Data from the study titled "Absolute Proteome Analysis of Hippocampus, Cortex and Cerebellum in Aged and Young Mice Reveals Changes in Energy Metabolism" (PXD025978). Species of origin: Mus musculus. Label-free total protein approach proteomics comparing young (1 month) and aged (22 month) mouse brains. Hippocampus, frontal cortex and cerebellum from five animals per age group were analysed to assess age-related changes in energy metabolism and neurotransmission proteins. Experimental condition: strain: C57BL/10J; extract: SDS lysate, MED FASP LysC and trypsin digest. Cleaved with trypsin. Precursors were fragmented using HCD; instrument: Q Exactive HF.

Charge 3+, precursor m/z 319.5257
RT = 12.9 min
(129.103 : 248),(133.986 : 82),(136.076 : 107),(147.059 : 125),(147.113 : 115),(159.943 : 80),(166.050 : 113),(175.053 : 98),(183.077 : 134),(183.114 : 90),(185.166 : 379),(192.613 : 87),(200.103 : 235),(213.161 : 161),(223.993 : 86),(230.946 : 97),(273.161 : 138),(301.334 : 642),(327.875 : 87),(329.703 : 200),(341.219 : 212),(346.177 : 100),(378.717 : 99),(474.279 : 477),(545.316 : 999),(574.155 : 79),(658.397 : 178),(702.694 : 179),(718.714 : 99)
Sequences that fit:
1. AQVLAGGRGK, secure
Modified residues: none; Formula: C40H73N15O12; Precursor mass error: -1.1 ppm; Bonds covered: 5 of 9; Source protein: Succinate--CoA ligase [ADP-forming] subunit beta, mitochondrial (Sucla2, Q9Z2I9); Protein's organism: Mus musculus; Measured neutral mass: 955.555 Da
Labelled peaks: y1 at 147.113, y5 at 474.279, y6 at 545.316, y6++ at 273.161, y7 at 658.397, y7++ at 329.703, b2 at 200.103, y1-H2O at 129.103, b2-NH3 at 183.077, internal-VL-CO at 185.166, internal-VL at 213.161, internal-QVL at 341.219